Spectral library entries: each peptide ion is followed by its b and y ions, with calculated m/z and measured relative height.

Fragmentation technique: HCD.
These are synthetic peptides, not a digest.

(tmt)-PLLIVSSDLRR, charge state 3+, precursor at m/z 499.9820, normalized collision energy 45
	166.114 = 2 "y2 2+"
	175.119 = 66 "y1"
	222.656 = 43 "y3 2+"
	280.169 = 2 "y4 2+"
	323.685 = 2 "y5 2+"
	327.223 = 4 "b1"
	331.220 = 2 "y2"
	367.201 = 4 "y6 2+"
	416.735 = 3 "y7 2+"
	440.307 = 100 "b2"
	444.304 = 10 "y3"
	473.277 = 2 "y8 2+"
	529.819 = 2 "y9 2+"
	553.391 = 95 "b3"
	646.363 = 2 "y5"
	666.475 = 22 "b4"
	733.395 = 4 "y6"
	765.544 = 3 "b5"
	832.464 = 3 "y7"
	945.548 = 1 "y8"

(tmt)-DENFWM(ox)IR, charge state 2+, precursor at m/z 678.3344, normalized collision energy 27
	175.119 = 100 "y1"
	288.203 = 20 "y2"
	345.197 = 75 "b1"
	474.240 = 46 "b2"
	588.283 = 32 "b3"
	621.318 = 9 "y4"
	735.351 = 65 "b4"
	768.386 = 10 "y5"
	882.429 = 12 "y6"
	921.430 = 40 "b5"
	1011.472 = 16 "y7"
	1181.550 = 15 "b7"

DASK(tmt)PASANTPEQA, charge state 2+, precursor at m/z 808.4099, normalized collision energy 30
	218.114 = 41 "y2"
	347.156 = 9 "y3"
	444.209 = 100 "y4"
	545.257 = 12 "y5"
	586.809 = 18 "b10 2+"
	631.361 = 58 "b4"
	699.857 = 11 "b12 2+"
	763.886 = 11 "b13 2+"
	886.483 = 12 "b7"
	957.520 = 29 "b8"
	1071.563 = 33 "b9"
	1172.611 = 90 "b10"
	1398.706 = 11 "b12"

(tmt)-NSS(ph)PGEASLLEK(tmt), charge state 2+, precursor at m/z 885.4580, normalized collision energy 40
	344.213 = 89 "b1"
	376.276 = 100 "y1"
	431.245 = 39 "b2"
	505.318 = 51 "y2"
	618.402 = 40 "y3"
	731.486 = 16 "y4"
	818.518 = 19 "y5"
	889.556 = 18 "y6"
	1075.620 = 5 "y8"
	1172.672 = 26 "y9"